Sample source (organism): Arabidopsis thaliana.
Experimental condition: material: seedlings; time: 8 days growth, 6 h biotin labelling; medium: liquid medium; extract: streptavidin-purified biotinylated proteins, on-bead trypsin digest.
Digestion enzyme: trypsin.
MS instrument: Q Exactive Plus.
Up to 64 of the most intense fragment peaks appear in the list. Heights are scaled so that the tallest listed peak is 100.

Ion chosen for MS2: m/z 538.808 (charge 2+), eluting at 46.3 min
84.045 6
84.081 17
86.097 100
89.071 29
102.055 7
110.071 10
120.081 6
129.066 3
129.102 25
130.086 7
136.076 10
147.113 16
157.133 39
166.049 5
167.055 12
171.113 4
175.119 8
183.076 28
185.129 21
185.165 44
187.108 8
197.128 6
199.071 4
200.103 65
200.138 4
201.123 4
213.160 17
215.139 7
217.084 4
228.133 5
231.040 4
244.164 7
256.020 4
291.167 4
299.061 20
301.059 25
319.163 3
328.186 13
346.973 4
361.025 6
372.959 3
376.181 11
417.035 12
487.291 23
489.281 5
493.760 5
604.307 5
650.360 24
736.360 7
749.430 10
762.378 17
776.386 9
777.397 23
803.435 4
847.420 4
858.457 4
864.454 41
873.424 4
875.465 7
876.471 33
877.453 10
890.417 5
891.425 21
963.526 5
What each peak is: 147.11 is y1, 244.16 is y2, 650.36 is y5, 749.43 is y6, 864.45 is y7, 963.53 is y8, 213.16 is b2, 328.19 is b3, 129.10 is y1-H2O, 130.09 is y1-NH3, 847.42 is y7-NH3, 185.17 is a2, 84.08 is Imm-K-NH3, 86.10 is Imm-L/I, 136.08 is Imm-Y
Leading candidate: IVDVYSRPK
Assignment confidence: 0.99
Modified residues: none
Monoisotopic mass: 1075.6026 Da
Matched intensity: 38%
Bond coverage: 6 of 8
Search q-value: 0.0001
Order taken from the database: Y5-R7